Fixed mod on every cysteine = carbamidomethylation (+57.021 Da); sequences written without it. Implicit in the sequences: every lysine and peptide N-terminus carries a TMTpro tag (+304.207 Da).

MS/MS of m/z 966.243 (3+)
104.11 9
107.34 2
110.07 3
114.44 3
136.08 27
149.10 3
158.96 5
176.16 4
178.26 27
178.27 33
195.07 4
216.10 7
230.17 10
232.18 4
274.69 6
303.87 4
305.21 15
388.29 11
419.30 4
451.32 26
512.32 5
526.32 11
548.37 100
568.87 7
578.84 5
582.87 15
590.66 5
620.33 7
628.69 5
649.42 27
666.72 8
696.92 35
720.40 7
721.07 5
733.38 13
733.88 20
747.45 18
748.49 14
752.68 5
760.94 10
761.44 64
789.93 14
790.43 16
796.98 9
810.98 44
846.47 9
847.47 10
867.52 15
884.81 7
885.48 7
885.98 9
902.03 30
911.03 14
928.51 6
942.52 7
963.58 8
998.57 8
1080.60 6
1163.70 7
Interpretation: AKNEILDEVISLSQVTPK
Reliability: firm
Modified residues: only the fixed ones | Share of listed intensity explained: 53% | Bonds covered: 12 of 17 | Measured neutral mass: 2895.707 Da
Assigned peaks:
m/z 216.10: internal-SQ
m/z 274.69: y2 2+
m/z 305.21: intact tag
m/z 451.32: y1
m/z 526.32: b4 2+
m/z 548.37: y2
m/z 582.87: b5 2+
m/z 649.42: y3
m/z 696.92: b7 2+
m/z 748.49: y4
m/z 761.44: b8 2+
m/z 810.98: b9 2+
m/z 867.52: b10 2+
m/z 902.03: b11-H2O 2+
m/z 911.03: b11 2+
m/z 963.58: y6
m/z 1163.70: y8

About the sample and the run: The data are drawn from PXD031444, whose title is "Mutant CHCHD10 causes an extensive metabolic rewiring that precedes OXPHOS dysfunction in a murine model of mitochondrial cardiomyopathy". This sample is of Mus musculus origin. Recorded for this sample: material: heart. The digest was prepared with trypsin. Fragment spectra were generated by HCD and measured on Orbitrap Fusion Lumos.